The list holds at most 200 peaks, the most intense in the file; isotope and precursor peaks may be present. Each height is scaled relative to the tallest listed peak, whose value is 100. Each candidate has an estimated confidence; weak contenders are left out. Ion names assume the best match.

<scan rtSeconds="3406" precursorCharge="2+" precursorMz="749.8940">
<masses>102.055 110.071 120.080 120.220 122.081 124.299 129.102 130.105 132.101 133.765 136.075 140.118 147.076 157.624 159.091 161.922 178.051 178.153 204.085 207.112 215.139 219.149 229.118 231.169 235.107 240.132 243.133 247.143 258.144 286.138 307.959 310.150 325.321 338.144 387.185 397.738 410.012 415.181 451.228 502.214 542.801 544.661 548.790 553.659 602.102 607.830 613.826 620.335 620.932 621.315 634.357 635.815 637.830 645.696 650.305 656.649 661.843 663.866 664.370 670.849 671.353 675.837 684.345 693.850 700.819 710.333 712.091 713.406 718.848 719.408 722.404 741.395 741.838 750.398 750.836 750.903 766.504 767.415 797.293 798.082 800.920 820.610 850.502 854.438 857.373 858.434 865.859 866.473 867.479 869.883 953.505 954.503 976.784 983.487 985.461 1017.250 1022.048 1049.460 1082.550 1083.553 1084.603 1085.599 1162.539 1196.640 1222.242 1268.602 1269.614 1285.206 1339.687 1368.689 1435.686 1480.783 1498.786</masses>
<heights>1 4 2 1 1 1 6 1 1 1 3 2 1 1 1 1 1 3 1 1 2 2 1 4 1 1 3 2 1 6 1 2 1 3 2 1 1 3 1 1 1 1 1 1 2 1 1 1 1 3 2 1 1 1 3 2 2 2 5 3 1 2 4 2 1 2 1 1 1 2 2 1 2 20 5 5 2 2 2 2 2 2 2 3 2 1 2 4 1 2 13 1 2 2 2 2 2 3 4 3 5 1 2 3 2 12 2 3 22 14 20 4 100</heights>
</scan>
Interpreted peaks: 953.505 -> b9; 1268.602 -> b12; 866.473 -> b8; 231.169 -> y2; 621.315 -> y11++; 136.075 -> imm Y; 120.080 -> imm F; 1269.614 -> b12 isotope; 767.415 -> b7; 954.503 -> b9 isotope; 620.335 -> b6; 240.132 -> b3-H2O; 258.144 -> b3; 102.055 -> imm E; 867.479 -> b8 isotope
Rank 1: AVSYAKFVSGEEIV, highly likely
Molecular formula: C69H107N15O22 | Monoisotopic mass: 1497.7715 Da | Source protein: E3 ubiquitin-protein ligase COP1 (COP1, A2VE77) | Location: 605-618 | Observed mass: 1497.773 Da | Stretches of unproven order: A1-S3, Y4-K6, G10-E12, I13-V14

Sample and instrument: Derived from Bos taurus. Proteolytic digestion was not part of the sample preparation.